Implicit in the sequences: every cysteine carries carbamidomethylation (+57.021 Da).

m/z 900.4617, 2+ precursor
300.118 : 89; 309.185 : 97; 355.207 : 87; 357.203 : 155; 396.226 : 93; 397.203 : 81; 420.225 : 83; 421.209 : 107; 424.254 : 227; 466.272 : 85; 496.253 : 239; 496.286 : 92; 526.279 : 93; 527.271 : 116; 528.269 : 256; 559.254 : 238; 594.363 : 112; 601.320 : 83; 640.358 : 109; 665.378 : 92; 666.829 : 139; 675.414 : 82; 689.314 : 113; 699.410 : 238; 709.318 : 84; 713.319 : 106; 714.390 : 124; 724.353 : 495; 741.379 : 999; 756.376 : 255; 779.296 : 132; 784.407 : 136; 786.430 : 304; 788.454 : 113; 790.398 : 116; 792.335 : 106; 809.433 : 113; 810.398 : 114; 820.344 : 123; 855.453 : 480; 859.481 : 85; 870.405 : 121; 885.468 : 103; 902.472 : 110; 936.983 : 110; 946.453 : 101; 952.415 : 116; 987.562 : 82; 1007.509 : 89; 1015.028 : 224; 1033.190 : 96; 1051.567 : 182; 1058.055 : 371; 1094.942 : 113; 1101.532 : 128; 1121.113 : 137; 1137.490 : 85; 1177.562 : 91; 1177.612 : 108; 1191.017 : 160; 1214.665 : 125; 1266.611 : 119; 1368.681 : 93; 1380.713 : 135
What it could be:
1. DTTPLNVLCSPGIQVVS [85%]
Elemental formula: C77H130N20O27S; Calculated mass: 1798.9135 Da; Precursor mass error: -2.6 ppm; Backbone bonds with an ion: 6 of 16; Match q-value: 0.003; Protein: Collagen alpha-1(VI) chain (COL6A1, P12109); Residues: 737-753; Precursor neutral mass: 1798.909 Da; Peptide ends: one end was not made by the enzyme; Stretches of unproven order: D1-L5, N6-V7, P11-I13, Q14-S17
Peak identities: [(699.410, "y7"), (786.430, "y8"), (946.453, "y9"), (528.269, "b5"), (741.379, "b7"), (1101.532, "b10"), (1368.681, "b13"), (300.118, "b3-H2O"), (724.353, "b7-NH3"), (396.226, "internal-PGIQ"), (424.254, "internal-PLNV"), (594.363, "internal-PGIQVV")]

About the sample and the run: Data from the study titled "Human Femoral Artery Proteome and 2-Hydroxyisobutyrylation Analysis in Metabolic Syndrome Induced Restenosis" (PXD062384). The specimen is from Homo sapiens. For digestion, trypsin was used. Acquired on timsTOF Pro. Peaks come from MaxQuant's processed lists, in which most multiply charged fragments are given as 1+.